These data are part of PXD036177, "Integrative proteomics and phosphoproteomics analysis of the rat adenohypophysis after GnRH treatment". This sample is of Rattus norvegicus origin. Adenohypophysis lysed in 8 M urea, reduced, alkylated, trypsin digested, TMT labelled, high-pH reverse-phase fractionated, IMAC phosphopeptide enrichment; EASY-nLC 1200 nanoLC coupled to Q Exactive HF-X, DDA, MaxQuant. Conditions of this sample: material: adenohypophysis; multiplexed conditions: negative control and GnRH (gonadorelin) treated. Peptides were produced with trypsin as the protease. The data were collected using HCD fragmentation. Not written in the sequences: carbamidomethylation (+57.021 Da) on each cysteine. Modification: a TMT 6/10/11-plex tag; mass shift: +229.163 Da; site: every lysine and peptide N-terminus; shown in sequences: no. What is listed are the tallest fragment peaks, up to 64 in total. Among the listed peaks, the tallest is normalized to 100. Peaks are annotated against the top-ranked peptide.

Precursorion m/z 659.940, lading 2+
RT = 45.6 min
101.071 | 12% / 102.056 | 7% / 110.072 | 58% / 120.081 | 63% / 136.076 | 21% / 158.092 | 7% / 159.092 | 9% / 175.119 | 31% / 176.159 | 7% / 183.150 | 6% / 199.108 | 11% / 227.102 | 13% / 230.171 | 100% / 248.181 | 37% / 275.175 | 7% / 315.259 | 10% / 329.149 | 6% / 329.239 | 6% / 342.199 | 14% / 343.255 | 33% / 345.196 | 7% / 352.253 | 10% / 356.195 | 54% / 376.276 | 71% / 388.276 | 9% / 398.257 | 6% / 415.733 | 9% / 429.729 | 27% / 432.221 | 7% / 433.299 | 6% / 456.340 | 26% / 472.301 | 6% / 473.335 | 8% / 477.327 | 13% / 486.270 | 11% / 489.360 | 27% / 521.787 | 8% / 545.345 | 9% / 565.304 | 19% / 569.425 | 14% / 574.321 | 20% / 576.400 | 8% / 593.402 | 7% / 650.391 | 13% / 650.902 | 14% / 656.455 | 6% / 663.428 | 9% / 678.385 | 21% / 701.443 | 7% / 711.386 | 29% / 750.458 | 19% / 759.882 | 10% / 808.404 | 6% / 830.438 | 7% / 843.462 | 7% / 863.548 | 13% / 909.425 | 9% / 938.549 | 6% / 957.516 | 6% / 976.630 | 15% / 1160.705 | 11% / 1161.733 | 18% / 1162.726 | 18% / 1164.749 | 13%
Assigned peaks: 230.171: whole tag; 315.259: a1+; 343.255: b1+; 376.276: y1+; 456.340: b2+; 477.327: y2+; 569.425: b3+; 576.400: y3+; 656.455: b4+; 663.428: y4+; 750.458: y5+; 863.548: y6+; 976.630: y7+
Likeliest peptide: LLLSSVTK (confidence 0.99)
PTMs: only the fixed ones
Chemical formula: C55[13C]8H113N11[15N]2O16
Calculated mass: 1317.8637 Da
Explained intensity: 31%
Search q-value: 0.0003